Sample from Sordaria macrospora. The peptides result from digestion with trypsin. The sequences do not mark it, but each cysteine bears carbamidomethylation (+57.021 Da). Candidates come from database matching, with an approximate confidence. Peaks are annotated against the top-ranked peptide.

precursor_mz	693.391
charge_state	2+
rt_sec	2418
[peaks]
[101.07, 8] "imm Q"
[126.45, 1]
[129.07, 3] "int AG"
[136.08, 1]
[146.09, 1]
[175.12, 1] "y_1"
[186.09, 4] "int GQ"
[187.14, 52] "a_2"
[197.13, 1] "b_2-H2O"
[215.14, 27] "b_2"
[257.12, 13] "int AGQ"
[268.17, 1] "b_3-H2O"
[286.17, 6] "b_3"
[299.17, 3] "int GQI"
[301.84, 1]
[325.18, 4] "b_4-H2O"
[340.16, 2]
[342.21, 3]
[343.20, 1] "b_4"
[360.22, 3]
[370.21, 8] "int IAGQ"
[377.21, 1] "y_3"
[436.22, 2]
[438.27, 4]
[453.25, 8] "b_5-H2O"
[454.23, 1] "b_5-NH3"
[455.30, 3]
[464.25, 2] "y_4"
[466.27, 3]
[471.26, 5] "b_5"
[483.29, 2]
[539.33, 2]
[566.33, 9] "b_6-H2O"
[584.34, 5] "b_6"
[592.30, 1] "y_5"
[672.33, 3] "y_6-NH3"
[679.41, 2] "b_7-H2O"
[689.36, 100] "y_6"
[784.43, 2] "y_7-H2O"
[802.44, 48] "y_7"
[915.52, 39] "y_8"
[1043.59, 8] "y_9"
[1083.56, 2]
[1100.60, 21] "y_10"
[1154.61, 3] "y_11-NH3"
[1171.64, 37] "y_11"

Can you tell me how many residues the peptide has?
It contains 13 residues.

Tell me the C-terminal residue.
Arginine, symbol R.

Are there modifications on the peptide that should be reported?
No, nothing to report.

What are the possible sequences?
TIAGQILPQSTTR
Estimated confidence: secure, 99%

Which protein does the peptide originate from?
Uncharacterized protein (SMACR_06077, A0A8S8ZRW3), residues 554 to 566.

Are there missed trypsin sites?
No missed sites.

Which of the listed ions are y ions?
y1, y3, y4, y5, y6, y7, y8, y9, y10 and y11.

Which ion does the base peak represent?
At m/z 689.36 the ion is y_6, which denotes the last 6 residues (PQSTTR), charge 1+.